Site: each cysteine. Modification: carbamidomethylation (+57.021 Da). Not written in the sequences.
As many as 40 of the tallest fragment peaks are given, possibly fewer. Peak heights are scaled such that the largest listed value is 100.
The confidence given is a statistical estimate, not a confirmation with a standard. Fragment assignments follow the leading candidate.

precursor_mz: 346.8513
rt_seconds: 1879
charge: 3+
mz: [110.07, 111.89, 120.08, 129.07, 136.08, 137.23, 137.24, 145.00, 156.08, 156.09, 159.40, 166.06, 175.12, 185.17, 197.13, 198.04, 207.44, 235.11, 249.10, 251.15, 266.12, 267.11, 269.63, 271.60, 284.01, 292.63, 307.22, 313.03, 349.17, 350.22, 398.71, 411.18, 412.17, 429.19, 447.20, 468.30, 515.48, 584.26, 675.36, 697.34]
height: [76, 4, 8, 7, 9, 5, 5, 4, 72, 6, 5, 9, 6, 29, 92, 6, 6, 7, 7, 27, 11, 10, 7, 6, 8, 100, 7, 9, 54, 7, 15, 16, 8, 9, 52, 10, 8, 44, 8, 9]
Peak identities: 156.08 = y1; 447.20 = y3; 584.26 = y4; 292.63 = y4++; 697.34 = y5; 349.17 = y5++; 398.71 = y6++; 266.12 = y2-H2O; 267.11 = y2-NH3; 429.19 = y3-H2O; 251.15 = int. LH; 350.22 = int. VLH; 110.07 = Imm-H; 136.08 = Imm-Y
Interpretation: ELVLHYQH (confidence 99%)
Modified residues: none | Share of listed intensity explained: 63%

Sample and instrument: The material is from Homo sapiens. Fragmentation was carried out by HCD.